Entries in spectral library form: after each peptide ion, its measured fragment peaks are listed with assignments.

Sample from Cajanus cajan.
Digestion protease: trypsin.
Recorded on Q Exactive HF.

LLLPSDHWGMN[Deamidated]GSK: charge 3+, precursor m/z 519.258
130.0864 Th, 126 y1-NH3
136.0756 Th, 129
147.1129 Th, 155 y1
149.0450 Th, 172
157.0607 Th, 26
157.0970 Th, 59
159.0914 Th, 100 immonium W
167.0553 Th, 161
170.0599 Th, 74
173.1285 Th, 1000
175.1192 Th, 43
183.1491 Th, 26
185.1285 Th, 24
199.1805 Th, 634 a2
201.1234 Th, 173
213.1380 Th, 37
216.1339 Th, 41 y2-H2O
225.0426 Th, 23
227.1754 Th, 331 b2
228.1338 Th, 101
234.1451 Th, 154 y2
239.0950 Th, 52
241.1331 Th, 51
253.0931 Th, 43
258.1447 Th, 119
258.1602 Th, 67
281.0509 Th, 175
291.1662 Th, 218 y3
299.0616 Th, 910
300.1190 Th, 80 internal-PSD
300.1547 Th, 85
302.5499 Th, 30
322.1136 Th, 24
344.9759 Th, 227
359.0280 Th, 127
381.2130 Th, 143
406.1940 Th, 42 y4
409.1832 Th, 76
415.0367 Th, 127
437.1781 Th, 95 internal-PSDH
443.2745 Th, 60
459.1998 Th, 45 y8++
496.2387 Th, 130
551.2246 Th, 43 y10-H2O++
560.2294 Th, 61 y10++
594.2542 Th, 283 y6
608.7554 Th, 345 y11++
609.3226 Th, 87
623.2568 Th, 74 internal-PSDHW
627.2334 Th, 44
638.2773 Th, 59
665.2964 Th, 44 y12++
680.3617 Th, 247
751.3660 Th, 96
762.3218 Th, 42 y7-H2O
779.4285 Th, 23
780.3342 Th, 262 y7
836.4511 Th, 406
885.5391 Th, 60
917.3936 Th, 123 y8
926.3460 Th, 89
1032.4191 Th, 63 y9
1119.4498 Th, 98 y10
1216.5057 Th, 63 y11
Probability correct: 99%

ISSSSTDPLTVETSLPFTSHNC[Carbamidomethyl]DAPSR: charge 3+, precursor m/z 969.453
157.0607 Th, 53 internal-SS-H2O
173.1285 Th, 104 a2
175.0712 Th, 55 internal-SS
183.1127 Th, 66 b2-H2O
183.1494 Th, 90 internal-PL-CO
201.1231 Th, 115 b2
211.1443 Th, 62 internal-PL
213.0870 Th, 28 internal-DP
215.1392 Th, 28 internal-LT
222.1152 Th, 106
222.1291 Th, 150
226.0826 Th, 46
228.1344 Th, 24
244.0929 Th, 45
270.1447 Th, 72 b3-H2O
284.1611 Th, 25
294.1812 Th, 83 internal-PLT-H2O
302.5520 Th, 38
304.1140 Th, 25 internal-STD
312.1911 Th, 81 internal-PLT
330.1663 Th, 48 internal-TVE
331.1244 Th, 49
357.1757 Th, 30 b4-H2O
359.2025 Th, 70 y3
393.2493 Th, 27
411.2607 Th, 25 internal-PLTV
430.2408 Th, 322 y4
442.1568 Th, 28
529.1862 Th, 24
540.3015 Th, 54 internal-PLTVE
545.2664 Th, 48 y5
547.2012 Th, 27
565.2097 Th, 45
660.2800 Th, 27 b7-H2O
678.2974 Th, 29 b7
685.7966 Th, 24 y12-H2O++
694.8030 Th, 241 y12++
705.2986 Th, 24 y6
710.3721 Th, 63
751.3450 Th, 24 y13++
794.8588 Th, 24 y14++
819.3387 Th, 101 y7
823.4548 Th, 23
845.3870 Th, 64 y15++
889.4293 Th, 24
900.8968 Th, 51 y16-H2O++
909.9050 Th, 51 y16++
956.3970 Th, 93 y8
1009.9661 Th, 57 y18++
1043.4374 Th, 126 y9
1106.0261 Th, 24 y20-H2O++
1115.0316 Th, 145 y20++
1116.9987 Th, 35
1144.4811 Th, 84 y10
1173.0537 Th, 47
1291.5549 Th, 88 y11
1370.5880 Th, 26 y12-H2O
1371.5809 Th, 60 y12-NH3
1388.6012 Th, 1000 y12
1501.6947 Th, 100 y13
1588.7253 Th, 116 y14
1689.7593 Th, 85 y15
1818.7976 Th, 122 y16
1917.8673 Th, 26 y17
Probability correct: 99%